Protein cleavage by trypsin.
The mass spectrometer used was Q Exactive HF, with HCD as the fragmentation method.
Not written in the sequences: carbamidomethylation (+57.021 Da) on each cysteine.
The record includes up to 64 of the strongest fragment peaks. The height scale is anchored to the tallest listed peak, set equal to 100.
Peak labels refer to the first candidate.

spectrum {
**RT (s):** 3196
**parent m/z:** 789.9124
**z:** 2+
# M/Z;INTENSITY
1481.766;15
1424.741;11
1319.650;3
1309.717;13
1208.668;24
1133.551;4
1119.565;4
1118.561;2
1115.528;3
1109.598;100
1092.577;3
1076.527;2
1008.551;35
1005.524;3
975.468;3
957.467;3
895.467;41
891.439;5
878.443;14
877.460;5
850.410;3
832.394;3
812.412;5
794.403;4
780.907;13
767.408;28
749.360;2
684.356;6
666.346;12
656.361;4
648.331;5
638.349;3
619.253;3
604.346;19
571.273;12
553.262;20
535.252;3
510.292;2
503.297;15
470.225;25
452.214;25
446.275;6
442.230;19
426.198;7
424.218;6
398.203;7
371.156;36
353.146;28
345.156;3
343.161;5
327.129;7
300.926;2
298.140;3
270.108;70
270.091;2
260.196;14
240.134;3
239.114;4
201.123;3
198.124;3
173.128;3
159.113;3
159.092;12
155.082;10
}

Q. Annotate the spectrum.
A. b2 155.082, immonium W 159.092, internal TV-CO 173.128, internal TV 201.123, y2 260.196, b3 270.108, a4 343.161, internal TGW 345.156, b4-H2O 353.146, b4 371.156, a5 442.230, y3 446.275, b5-H2O 452.214, b5 470.225, y4 503.297, b6-H2O 553.262, b6 571.273, y5 604.346, a7 656.361, b7-H2O 666.346, b7 684.356, y6 767.408, precursor-H2O 2+ 780.907, b8-H2O 794.403, b8 812.412, y7-H2O 877.460, y7-NH3 878.443, y7 895.467, b9-H2O 957.467, y8 1008.551, b10 1076.527, y9-NH3 1092.577, y9 1109.598, b11-H2O 1115.528, b11 1133.551, y10 1208.668, y11 1309.717, y12 1424.741, y13 1481.766

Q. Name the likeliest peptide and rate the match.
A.
- PGDTVTIQYTGWLK, probability 99%

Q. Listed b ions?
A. b2, b3, b4, b5, b6, b7, b8, b10 and b11.

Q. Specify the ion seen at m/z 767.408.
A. The signal at m/z 767.408 is annotated y6: the last 6 residues (YTGWLK), charge 1+.

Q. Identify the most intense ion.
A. The ion y9 gives the peak at m/z 1109.598; it corresponds to the last 9 residues (TIQYTGWLK), charge 1+.